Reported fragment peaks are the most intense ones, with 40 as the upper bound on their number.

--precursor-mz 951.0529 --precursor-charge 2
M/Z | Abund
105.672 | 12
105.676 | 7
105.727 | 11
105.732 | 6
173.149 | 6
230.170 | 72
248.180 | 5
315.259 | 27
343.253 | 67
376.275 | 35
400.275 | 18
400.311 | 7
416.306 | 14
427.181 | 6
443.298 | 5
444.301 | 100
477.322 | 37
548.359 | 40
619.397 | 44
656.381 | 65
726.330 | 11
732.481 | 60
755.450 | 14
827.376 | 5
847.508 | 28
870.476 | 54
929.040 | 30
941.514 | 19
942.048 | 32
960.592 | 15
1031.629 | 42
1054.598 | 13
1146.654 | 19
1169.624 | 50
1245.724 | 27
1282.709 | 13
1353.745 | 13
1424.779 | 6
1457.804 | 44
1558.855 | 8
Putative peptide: [+229.1629]-LTPDVDALDIAATK[+229.1629] (0.99)
Molecular formula: C79[13C]8H147N17[15N]2O27 | Theoretical neutral mass: 1900.0923 Da | Share of listed intensity explained: 89% | Backbone bonds with an ion: 12 of 13 | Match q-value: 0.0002 | Source protein: 60S ribosomal protein L25-like protein (CTHT_0023650, G0S507) | Location: 139-152
Annotated peaks:
| m/z | ion |
|---|---|
| 444.30 | b2+ |
| 230.17 | intact tag |
| 343.25 | b1+ |
| 656.38 | b4+ |
| 732.48 | y5+ |
| 870.48 | b6+ |
| 1169.62 | b9+ |
| 1457.80 | y12+ |
| 619.40 | y4+ |
| 1031.63 | y8+ |
| 548.36 | y3+ |
| 477.32 | y2+ |
| 376.28 | y1+ |
| 942.05 | parent-H2O++ |
| 847.51 | y6+ |
| 1245.72 | y10+ |
| 315.26 | a1+ |
| 1146.65 | y9+ |
| 941.51 | b7+ |
| 960.59 | y7+ |
| 416.31 | a2+ |
| 755.45 | b5+ |
| 1353.75 | b11+ |
| 1282.71 | b10+ |
| 1054.60 | b8+ |
| 1558.86 | y13+ |
| 1424.78 | b12+ |
| 427.18 | int(PDVD) |

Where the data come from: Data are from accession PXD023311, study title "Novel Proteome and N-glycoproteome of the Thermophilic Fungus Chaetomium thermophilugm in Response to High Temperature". Sample: Thermochaetoides thermophila. Sample details: strain: CGMCC 3.17990; material: mycelium; medium: CCM medium; time: 3 days growth; temperature: 30, 50 and 55 °C mixed in one TMT set; fraction: 15. Cleavage enzyme: trypsin. Fragmentation by HCD; spectra measured on Q Exactive Plus.